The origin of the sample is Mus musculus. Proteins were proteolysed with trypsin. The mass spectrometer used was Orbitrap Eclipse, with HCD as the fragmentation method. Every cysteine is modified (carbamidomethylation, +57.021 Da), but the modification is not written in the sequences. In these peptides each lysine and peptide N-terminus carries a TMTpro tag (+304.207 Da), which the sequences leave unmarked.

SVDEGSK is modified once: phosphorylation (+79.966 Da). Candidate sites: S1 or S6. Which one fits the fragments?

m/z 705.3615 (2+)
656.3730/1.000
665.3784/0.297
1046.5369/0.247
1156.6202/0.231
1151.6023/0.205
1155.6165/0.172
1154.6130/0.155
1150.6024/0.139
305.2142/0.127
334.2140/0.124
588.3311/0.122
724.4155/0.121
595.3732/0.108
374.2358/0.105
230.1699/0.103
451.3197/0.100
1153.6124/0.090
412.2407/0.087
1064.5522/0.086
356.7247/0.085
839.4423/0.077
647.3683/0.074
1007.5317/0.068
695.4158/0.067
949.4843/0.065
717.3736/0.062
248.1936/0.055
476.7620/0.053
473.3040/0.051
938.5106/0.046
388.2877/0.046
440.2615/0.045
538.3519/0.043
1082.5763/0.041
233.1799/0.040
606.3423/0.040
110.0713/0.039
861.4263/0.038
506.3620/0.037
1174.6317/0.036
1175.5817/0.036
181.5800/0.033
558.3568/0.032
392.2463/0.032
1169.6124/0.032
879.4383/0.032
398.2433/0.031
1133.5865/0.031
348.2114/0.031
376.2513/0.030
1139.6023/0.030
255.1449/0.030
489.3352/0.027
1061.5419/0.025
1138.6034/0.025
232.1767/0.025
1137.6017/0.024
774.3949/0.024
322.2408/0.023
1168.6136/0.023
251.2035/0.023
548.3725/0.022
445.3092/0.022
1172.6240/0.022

S(+79.97)VDEGSK, with S1 as the site. A fit to y3 at 595.3732, y4 at 724.4155 and y5 at 839.4423 is obtained with S1 and not with S6.

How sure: 99%
Annotation:
m/z 305.2142: intact tag
m/z 451.3197: y1
m/z 473.3040: b2-H3PO4
m/z 538.3519: y2
m/z 588.3311: b3-H3PO4
m/z 595.3732: y3
m/z 656.3730: prec-H3PO4²⁺
m/z 717.3736: b4-H3PO4
m/z 724.4155: y4
m/z 774.3949: b5-H3PO4
m/z 839.4423: y5
m/z 861.4263: b6-H3PO4
m/z 938.5106: y6